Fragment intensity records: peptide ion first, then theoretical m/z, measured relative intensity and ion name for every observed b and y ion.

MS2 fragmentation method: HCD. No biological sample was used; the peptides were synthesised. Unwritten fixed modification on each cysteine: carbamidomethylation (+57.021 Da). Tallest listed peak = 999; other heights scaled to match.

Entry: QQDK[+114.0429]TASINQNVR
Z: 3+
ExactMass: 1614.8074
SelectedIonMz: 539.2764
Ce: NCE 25
peak_mz: [175.119,257.124,274.187,315.670,372.151,372.212,388.230,393.691,415.728,437.207,451.246,501.770,516.289,614.289,622.839,630.332,680.352,743.416,744.382,786.374,830.448,873.406,901.485,1002.533]
I: [80,40,30,120,30,100,130,20,60,30,20,20,220,30,60,999,90,200,60,30,320,30,60,40]
ion: ["y1","b2","y2","y5^2","b3","y6^2","y3","b6^2","y7^2","b7^2","y8^2","y9^2","y4","b4","y10^2","y5","y11^2","y6","y12^2","b6","y7","b7","y8","y9"]

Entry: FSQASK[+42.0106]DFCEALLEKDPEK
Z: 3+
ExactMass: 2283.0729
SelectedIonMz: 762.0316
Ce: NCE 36
peak_mz: [147.113,235.108,276.155,363.166,373.208,434.203,488.235,616.330,739.863,745.373,797.377,806.368,858.457,882.430,925.946,961.464,971.541,1042.578,1171.620,1331.651,1478.720,1593.746]
I: [240,150,110,60,999,60,220,250,40,240,30,70,320,30,40,30,200,190,130,120,80,80]
ion: ["y1","b2","y2","b3","y3","b4","y4","y5","y12^2","y6","y13^2","b7","y7","y14^2","y15^2","y16^2","y8","y9","y10","y11","y12","y13"]

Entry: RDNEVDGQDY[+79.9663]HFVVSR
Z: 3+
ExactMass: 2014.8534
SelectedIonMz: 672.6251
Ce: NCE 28
peak_mz: [175.119,262.151,272.135,361.219,372.711,386.178,460.288,494.226,515.221,551.740,607.356,614.289,644.280,701.793,705.260,729.316,744.415,778.794,786.338,828.328,877.862,914.396,987.445,1029.423,1102.472,1272.453]
I: [200,270,90,390,330,20,529,689,280,200,799,310,999,110,490,849,350,350,160,180,130,140,140,529,180,250]
ion: ["y1","y2","b2","y3","y6^2","b3","y4","y7^2","b4","y8^2","y5","b5","y10^2","y11^2","b11^2","b6","y6","b12^2","b7","b13^2","b14^2","b8","y7","b9","y8","b10"]

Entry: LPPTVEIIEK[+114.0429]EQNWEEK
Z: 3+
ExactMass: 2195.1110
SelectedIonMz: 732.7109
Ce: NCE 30
peak_mz: [147.113,211.144,276.155,308.197,405.198,508.313,591.277,602.783,637.356,667.305,705.320,723.847,750.440,780.389,833.379,844.910,863.524,894.444,944.968,962.421,993.494,1042.021,1204.559,1333.602,1446.686,1559.770,1688.813]
I: [190,579,250,30,350,30,260,190,430,90,380,130,320,50,340,70,30,90,70,559,999,240,250,270,220,80,60]
ion: ["y1","b2","y2","b3","y3","b5","y4","y8^2","b6","y9^2","y5","y10^2","b7","y11^2","y6","y12^2","b8","y13^2","y14^2","y7","y15^2","y16^2","y8","y9","y10","y11","y12"]

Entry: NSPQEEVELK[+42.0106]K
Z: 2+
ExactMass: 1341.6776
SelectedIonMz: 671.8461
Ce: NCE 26
peak_mz: [147.113,202.082,299.135,317.218,430.302,522.782,559.345,571.309,614.825,658.413,787.456,916.499,1044.557,1141.610]
I: [30,50,10,30,30,10,40,999,60,40,40,90,30,120]
ion: ["y1","b2","b3","y2","y3","y8^2","y4","y9^2","y10^2","y5","y6","y7","y8","y9"]

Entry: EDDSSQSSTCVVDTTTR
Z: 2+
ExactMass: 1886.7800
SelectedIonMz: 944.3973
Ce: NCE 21
peak_mz: [175.119,245.077,276.167,360.104,377.214,447.136,478.262,534.168,593.289,662.226,677.817,692.357,721.333,749.258,764.849,791.426,822.362,836.290,879.876,937.338,951.456,1052.504,1097.369,1139.536,1196.437,1226.568,1295.506,1354.627,1410.533,1441.659,1511.580,1528.691,1612.628,1643.718,1713.676]
I: [80,20,100,40,240,120,280,90,959,260,90,609,90,190,80,280,120,100,20,100,490,490,80,679,190,999,280,270,110,200,70,50,30,20,10]
ion: ["y1","b2","y2","b3","y3","b4","y4","b5","y5","b6","y12^2","y6","y13^2","b7","y14^2","y7","y15^2","b8","y16^2","b9","y8","y9","b10","y10","b11","y11","b12","y12","b13","y13","b14","y14","b15","y15","b16"]

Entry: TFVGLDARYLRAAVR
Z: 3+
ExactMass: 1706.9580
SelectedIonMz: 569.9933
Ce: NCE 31
peak_mz: [175.119,249.123,274.187,286.685,343.227,345.224,348.192,416.262,424.759,502.809,518.297,538.328,595.841,633.324,646.859,652.383,680.894,717.896,730.428,767.430,803.962]
I: [350,999,10,20,30,20,120,130,50,20,30,889,150,50,70,120,490,40,569,170,50]
ion: ["y1","b2","y2","y5^2","y6^2","y3","b3","y4","y7^2","y8^2","b5","y9^2","y10^2","b6","b11^2","y11^2","y12^2","b13^2","y13^2","b14^2","y14^2"]

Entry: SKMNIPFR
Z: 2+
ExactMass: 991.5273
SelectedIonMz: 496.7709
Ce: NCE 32
peak_mz: [175.119,216.134,322.187,347.175,419.240,453.255,461.218,532.324,574.302,646.367,777.408]
I: [60,250,20,90,360,90,20,120,40,420,999]
ion: ["y1","b2","y2","b3","y3","y7^2","b4","y4","b5","y5","y6"]

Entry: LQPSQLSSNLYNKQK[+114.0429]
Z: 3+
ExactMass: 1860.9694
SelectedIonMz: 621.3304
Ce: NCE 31
peak_mz: [242.150,261.156,389.214,397.711,426.235,517.309,554.293,598.307,631.352,654.849,667.377,718.878,737.388,754.409,762.394,794.416,810.921,907.500,955.484,1021.543,1068.568,1108.575,1195.607,1308.691]
I: [639,200,130,30,180,190,30,10,320,20,30,40,30,110,60,430,999,120,40,90,20,130,240,80]
ion: ["b2","y1","y2","y5^2","b4","y3","b5","y9^2","y4","y10^2","b6","y11^2","b13^2","b7","y12^2","y5","y13^2","y6","b9","y7","b10","y8","y9","y10"]

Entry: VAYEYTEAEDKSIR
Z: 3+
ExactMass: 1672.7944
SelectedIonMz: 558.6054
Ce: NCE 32
peak_mz: [171.113,175.119,252.169,288.203,309.682,334.176,374.203,375.235,409.722,463.219,474.243,503.330,524.767,606.299,618.357,670.820,747.400,752.352,787.870,818.437,947.479,1048.527,1211.590,1340.633]
I: [629,160,10,50,40,70,20,200,170,20,160,380,559,999,240,450,270,480,260,509,370,440,270,80]
ion: ["b2","y1","y4^2","y2","y5^2","b3","y6^2","y3","y7^2","b4","y8^2","y4","y9^2","y10^2","y5","y11^2","y6","y12^2","y13^2","y7","y8","y9","y10","y11"]

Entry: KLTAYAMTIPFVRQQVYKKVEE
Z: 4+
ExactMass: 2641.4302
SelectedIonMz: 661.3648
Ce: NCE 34
peak_mz: [148.060,242.186,277.103,324.689,343.234,376.171,414.271,440.733,504.266,550.638,577.334,588.333,632.361,648.372,653.859,689.375,703.394,746.921,756.429,776.928,779.412,795.425,810.950,825.454,874.979,880.460,881.996,894.493,932.520,993.544,998.040,1033.559]
I: [310,50,30,10,30,30,40,80,180,539,110,10,70,320,20,20,110,10,50,130,200,60,20,999,10,250,50,20,50,30,20,10]
ion: ["y1","b2","y2","b6^2","b3","y3","b4","b8^2","y4","y13^3","b5","y14^3","y5","b6","y10^2","y17^3","y11^2","b13^2","b19^3","y12^2","b7","y6","b14^2","y13^2","b15^2","b8","y14^2","y7","y15^2","b9","y16^2","y17^2"]

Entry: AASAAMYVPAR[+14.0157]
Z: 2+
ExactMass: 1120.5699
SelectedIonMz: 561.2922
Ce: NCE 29
peak_mz: [143.081,189.135,230.114,301.151,357.224,372.188,456.293,503.228,619.356,750.397,765.360,821.434,892.471,979.503]
I: [160,190,330,200,390,130,430,30,999,989,30,799,200,210]
ion: ["b2","y1","b3","b4","y3","b5","y4","b6","y5","y6","b8","y7","y8","y9"]

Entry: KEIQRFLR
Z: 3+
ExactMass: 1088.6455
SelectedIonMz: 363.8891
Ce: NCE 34
peak_mz: [175.119,288.203,296.190,360.219,416.761,435.271,481.283]
I: [270,60,20,70,410,90,999]
ion: ["y1","y2","y4^2","y5^2","y6^2","y3","y7^2"]

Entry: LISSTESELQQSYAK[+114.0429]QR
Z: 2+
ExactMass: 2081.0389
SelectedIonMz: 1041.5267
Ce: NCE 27
peak_mz: [175.119,227.175,303.178,314.207,502.287,545.315,616.353,631.330,718.362,726.365,779.416,790.887,841.411,847.404,866.448,884.927,928.443,960.488,984.985,994.506,1088.547,1122.565,1216.606,1235.649,1303.638,1364.692,1451.724,1466.701,1580.766,1681.814,1768.846,1779.876,1855.878]
I: [160,150,270,110,30,360,470,100,40,40,360,40,110,220,819,150,529,150,140,879,120,999,90,699,30,290,579,30,250,90,50,30,110]
ion: ["y1","b2","y2","b3","b5","y3","y4","b6","b7","y11^2","y5","y12^2","y13^2","b8","y6","y14^2","y15^2","b9","y16^2","y7","b10","y8","b11","y9","b12","y10","y11","b13","y12","y13","y14","b15","y15"]